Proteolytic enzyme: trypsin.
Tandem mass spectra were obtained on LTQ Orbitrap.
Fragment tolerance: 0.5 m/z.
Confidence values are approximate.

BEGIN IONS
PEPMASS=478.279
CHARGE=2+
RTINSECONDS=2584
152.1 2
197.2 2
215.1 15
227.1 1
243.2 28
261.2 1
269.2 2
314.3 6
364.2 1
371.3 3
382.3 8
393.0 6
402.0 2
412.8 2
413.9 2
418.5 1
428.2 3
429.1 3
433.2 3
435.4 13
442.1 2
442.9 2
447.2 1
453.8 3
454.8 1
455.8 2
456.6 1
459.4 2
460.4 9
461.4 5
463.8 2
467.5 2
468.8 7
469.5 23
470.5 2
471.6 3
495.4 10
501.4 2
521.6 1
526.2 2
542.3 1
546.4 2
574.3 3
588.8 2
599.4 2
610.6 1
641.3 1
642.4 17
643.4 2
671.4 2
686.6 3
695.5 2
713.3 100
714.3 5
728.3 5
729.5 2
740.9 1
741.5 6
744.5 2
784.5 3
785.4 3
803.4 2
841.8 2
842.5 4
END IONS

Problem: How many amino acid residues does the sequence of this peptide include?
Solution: The peptide has 8 residues.

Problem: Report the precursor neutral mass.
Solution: Subtract 1.00728 from the m/z and multiply the result by 2: 954.543 Da.

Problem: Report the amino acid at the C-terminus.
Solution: Lysine [K].

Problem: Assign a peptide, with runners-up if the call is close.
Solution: LEAFLTQK[Label:13C(6)] (confidence 99%)

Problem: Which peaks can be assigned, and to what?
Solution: 382.3 y3+ | 495.4 y4+ | 642.4 y5+ | 713.3 y6+ | 842.5 y7+ | 243.2 b2+ | 314.3 b3+ | 574.3 b5+ | 785.4 b7-H2O+ | 215.1 a2+ | 469.5 precursor-H2O++ | 643.4 y5+ iso1 | 714.3 y6+ iso1

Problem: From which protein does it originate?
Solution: Dual specificity mitogen-activated protein kinase kinase 1 (Map2k1, P31938), residues 50 to 57; number of other genes with the same peptide: 1.

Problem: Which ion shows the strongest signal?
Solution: Ion y6+ is the peak at m/z 713.3: the last 6 residues (AFLTQK), charge 1+.

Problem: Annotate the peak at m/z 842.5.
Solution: m/z 842.5: y7+, the last 7 residues (EAFLTQK), charge 1+.

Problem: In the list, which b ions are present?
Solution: b2, b3 and b5.